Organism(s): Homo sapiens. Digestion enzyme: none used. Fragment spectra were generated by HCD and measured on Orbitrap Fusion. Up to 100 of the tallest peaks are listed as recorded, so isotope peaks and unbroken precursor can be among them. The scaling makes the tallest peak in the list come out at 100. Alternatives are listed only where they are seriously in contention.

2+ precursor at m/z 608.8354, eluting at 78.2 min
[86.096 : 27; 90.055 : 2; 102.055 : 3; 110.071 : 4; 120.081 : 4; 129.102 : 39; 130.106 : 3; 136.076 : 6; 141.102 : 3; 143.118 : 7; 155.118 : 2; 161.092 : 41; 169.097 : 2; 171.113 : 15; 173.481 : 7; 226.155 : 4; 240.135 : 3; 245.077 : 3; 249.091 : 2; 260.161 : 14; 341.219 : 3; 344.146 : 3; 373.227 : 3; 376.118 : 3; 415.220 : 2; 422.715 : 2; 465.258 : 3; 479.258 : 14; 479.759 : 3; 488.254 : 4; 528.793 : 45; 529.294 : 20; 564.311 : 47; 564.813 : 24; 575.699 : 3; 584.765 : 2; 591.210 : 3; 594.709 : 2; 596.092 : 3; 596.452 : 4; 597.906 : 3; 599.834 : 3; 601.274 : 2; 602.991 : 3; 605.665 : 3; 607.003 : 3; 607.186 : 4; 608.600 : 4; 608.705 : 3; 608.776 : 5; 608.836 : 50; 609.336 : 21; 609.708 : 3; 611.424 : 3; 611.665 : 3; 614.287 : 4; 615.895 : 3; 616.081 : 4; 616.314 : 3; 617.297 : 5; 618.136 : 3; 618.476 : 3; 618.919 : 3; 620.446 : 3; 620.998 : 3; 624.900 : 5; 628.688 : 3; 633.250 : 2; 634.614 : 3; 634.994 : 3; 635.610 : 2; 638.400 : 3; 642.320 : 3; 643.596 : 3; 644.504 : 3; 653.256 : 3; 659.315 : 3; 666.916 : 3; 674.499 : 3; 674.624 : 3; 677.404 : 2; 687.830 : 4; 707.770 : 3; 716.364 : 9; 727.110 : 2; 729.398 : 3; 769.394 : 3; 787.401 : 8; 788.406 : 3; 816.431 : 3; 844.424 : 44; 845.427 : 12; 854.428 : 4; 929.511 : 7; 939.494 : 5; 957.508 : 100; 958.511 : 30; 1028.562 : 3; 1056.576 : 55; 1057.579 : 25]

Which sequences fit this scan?
KLMDEVAGIVAA
Certainty: 0.99

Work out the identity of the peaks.
86.10: immonium L/I
90.06: y1+
102.06: immonium E
143.12: internal VA-CO
161.09: y2+
171.11: internal VA
245.08: internal DE
260.16: y3+
341.22: internal VAGI
344.15: internal DEV
373.23: b3+
376.12: internal MDE
422.72: b8++
479.26: b9++
479.76: b9++ isotope
488.25: b4+
528.79: b10++
529.29: b10++ isotope
564.31: b11++
564.81: b11++ isotope
599.83: precursor-H2O++
608.84: precursor++
609.34: precursor++ isotope
617.30: b5+
716.36: b6+
769.39: b7-H2O+
787.40: b7+
788.41: b7+ isotope
816.43: a8+
844.42: b8+
845.43: b8+ isotope
929.51: a9+
939.49: b9-H2O+
957.51: b9+
958.51: b9+ isotope
1056.58: b10+
1057.58: b10+ isotope

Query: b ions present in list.
b3, b4, b5, b6, b7, b8, b9, b10 and b11.

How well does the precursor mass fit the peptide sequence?
We calculate m/z 608.8339, so the error is +2.4 ppm.

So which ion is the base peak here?
The signal at m/z 957.508 corresponds to b9+, namely the first 9 residues (KLMDEVAGI), charge 1+.